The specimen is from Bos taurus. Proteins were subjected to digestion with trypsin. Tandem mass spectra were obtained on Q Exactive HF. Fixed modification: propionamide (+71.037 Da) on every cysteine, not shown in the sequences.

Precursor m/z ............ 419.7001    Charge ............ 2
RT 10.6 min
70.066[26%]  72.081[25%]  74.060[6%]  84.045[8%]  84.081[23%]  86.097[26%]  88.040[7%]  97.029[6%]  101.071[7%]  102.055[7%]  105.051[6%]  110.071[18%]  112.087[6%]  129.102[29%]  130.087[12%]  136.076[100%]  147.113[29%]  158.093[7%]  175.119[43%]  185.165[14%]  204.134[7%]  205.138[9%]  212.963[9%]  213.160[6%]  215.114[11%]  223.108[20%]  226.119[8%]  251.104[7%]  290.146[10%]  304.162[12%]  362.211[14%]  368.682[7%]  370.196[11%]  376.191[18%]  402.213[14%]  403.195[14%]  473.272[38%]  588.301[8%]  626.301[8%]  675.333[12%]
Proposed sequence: YSDPQTK - 0.98
Modified residues: none
Formula: C36H55N9O14
Calculated mass: 837.3868 Da
Matched intensity: 51%
Cleavages seen: 4 of 6
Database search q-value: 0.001
Taxon: Bos taurus
Measured neutral mass: 837.386 Da
Residues whose order the peaks leave open: P4-T6
Annotated peaks:
70.066[26%] [P immonium]  72.081[25%] [n/a]  74.060[6%] [T immonium]  84.045[8%] [Q-NH3 immonium]  84.081[23%] [K-NH3 immonium]  86.097[26%] [n/a]  88.040[7%] [D immonium]  97.029[6%] [n/a]  101.071[7%] [Q immonium]  102.055[7%] [n/a]  105.051[6%] [n/a]  110.071[18%] [n/a]  112.087[6%] [n/a]  129.102[29%] [y1-H2O]  130.087[12%] [y1-NH3]  136.076[100%] [Y immonium]  147.113[29%] [y1]  158.093[7%] [n/a]  175.119[43%] [n/a]  185.165[14%] [n/a]  204.134[7%] [n/a]  205.138[9%] [n/a]  212.963[9%] [n/a]  213.160[6%] [n/a]  215.114[11%] [n/a]  223.108[20%] [a2]  226.119[8%] [n/a]  251.104[7%] [b2]  290.146[10%] [n/a]  304.162[12%] [n/a]  362.211[14%] [n/a]  368.682[7%] [n/a]  370.196[11%] [n/a]  376.191[18%] [n/a]  402.213[14%] [n/a]  403.195[14%] [n/a]  473.272[38%] [y4]  588.301[8%] [y5]  626.301[8%] [n/a]  675.333[12%] [y6]